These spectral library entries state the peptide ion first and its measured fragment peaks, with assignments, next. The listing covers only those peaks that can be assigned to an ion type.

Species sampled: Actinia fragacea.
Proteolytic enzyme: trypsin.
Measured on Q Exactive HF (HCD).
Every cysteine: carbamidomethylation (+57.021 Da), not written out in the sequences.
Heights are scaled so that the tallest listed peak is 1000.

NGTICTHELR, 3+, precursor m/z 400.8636
102.05	42 <imm E>
110.07	231 <imm H>
133.04	136 <imm C(cam)>
144.08	81 <a_2>
158.09	42 <y_1-NH3>
159.08	44 <internal GT>
172.07	72 <b_2>
175.12	265 <y_1>
187.14	222 <internal TI-CO>
197.13	78 <internal TI-H2O>
215.14	54 <internal TI>
239.11	48 <internal TH>
274.12	57 <internal IC>
277.65	240 <y_4²⁺>
288.20	300 <y_2>
319.17	49 <y_5-H2O²⁺>
328.18	207 <y_5²⁺>
399.19	138 <y_6-H2O²⁺>
408.19	1000 <y_6²⁺>
417.24	327 <y_3>
464.74	333 <y_7²⁺>
528.18	49 <internal CTHE>
534.77	44 <y_9-H2O²⁺>
543.77	54 <y_9²⁺>
554.30	395 <y_4>
655.35	484 <y_5>
815.38	518 <y_6>
928.46	44 <y_7>
How sure: firm

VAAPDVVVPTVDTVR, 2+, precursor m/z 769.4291
171.11	115 <b_2>
173.13	56 <internal TV-CO>
175.12	64 <y_1>
201.12	84 <internal TV>
213.09	212 <internal PD>
215.10	63 <internal DV>
242.15	67 <b_3>
284.12	63 <internal APD>
312.15	325 <internal PDV>
375.23	60 <y_3>
411.22	281 <internal PDVV>
510.29	133 <internal PDVVV>
760.43	61 <p-H2O²⁺>
787.43	1000 <y_7>
886.49	428 <y_8>
985.56	362 <y_9>
1084.63	105 <y_10>
1199.66	75 <y_11>
1296.71	181 <y_12>
How sure: firm